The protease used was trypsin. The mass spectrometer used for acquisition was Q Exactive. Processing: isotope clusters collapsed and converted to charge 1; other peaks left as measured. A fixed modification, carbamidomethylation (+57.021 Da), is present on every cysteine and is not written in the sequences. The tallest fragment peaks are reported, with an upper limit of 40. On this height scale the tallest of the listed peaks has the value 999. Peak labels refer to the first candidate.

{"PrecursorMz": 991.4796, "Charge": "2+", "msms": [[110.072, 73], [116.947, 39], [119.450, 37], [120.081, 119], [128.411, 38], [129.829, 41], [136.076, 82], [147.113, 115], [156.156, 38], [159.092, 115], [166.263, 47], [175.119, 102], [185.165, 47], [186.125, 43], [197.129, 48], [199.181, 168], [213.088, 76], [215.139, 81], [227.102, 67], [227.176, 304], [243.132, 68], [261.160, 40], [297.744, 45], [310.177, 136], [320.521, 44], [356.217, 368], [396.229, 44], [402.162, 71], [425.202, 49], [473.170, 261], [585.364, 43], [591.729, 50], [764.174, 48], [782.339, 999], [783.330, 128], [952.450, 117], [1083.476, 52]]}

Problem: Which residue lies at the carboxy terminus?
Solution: Lysine, written K.

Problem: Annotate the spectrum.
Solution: 147.113 [y1 +K]; 310.177 [y2 +Y]; 425.202 [y3 +D]; 782.339 [y6 +PEM]; 952.450 [y8 +GI]; 1083.476 [y9 +M]; 227.176 [b2 +LL]; 356.217 [b3 +E]; 199.181 [a2]; 215.139 [LE-CO internal]; 227.102 [PE internal]; 243.132 [LE internal]; 473.170 [PEMD internal]; 136.076 [imm. Y]

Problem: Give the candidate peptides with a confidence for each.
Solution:
1. LLEIETEAMGIPEMDYK (prob. 0.99)

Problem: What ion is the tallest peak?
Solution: The ion y6 gives the peak at m/z 782.339; it corresponds to the last 6 residues (PEMDYK), charge 1+.

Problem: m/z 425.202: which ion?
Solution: Identity of m/z 425.202: y3 - the last 3 residues (DYK), charge 1+.

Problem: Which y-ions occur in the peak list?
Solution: y1, y2, y3, y6, y8 and y9.

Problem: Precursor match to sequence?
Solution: Calculated m/z: 991.4785; error: +1.1 ppm.